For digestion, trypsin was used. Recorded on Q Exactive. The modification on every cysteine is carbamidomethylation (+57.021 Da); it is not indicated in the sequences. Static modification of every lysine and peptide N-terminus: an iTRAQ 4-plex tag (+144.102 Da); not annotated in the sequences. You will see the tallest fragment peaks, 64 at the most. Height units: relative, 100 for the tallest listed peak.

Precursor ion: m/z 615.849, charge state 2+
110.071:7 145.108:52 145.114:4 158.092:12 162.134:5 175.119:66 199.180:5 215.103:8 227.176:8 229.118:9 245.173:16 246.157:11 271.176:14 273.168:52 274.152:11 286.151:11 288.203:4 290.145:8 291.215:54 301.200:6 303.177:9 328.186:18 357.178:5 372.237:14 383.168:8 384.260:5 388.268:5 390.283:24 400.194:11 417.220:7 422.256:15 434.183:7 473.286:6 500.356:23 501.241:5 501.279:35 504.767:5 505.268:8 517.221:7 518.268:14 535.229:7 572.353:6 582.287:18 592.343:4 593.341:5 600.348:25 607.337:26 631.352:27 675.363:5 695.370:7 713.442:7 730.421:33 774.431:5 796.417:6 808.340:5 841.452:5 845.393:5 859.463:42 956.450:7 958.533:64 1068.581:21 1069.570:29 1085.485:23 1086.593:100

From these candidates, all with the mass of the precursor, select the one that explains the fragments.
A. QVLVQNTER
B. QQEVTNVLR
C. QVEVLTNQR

QVEVLTNQR, labeled C.

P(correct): 0.99
Identified fragments: 175.119: y1; 303.177: y2; 417.220: y3; 518.268: y4; 631.352: y5; 730.421: y6; 859.463: y7; 958.533: y8; 273.168: b1; 372.237: b2; 501.279: b3; 600.348: b4; 158.092: y1-NH3; 286.151: y2-NH3; 400.194: y3-NH3; 501.241: y4-NH3; 841.452: y7-H2O; 245.173: a1; 473.286: a3; 572.353: a4; 607.337: p-NH3^2+; 229.118: int VE; 328.186: int VEV; 145.108: intact tag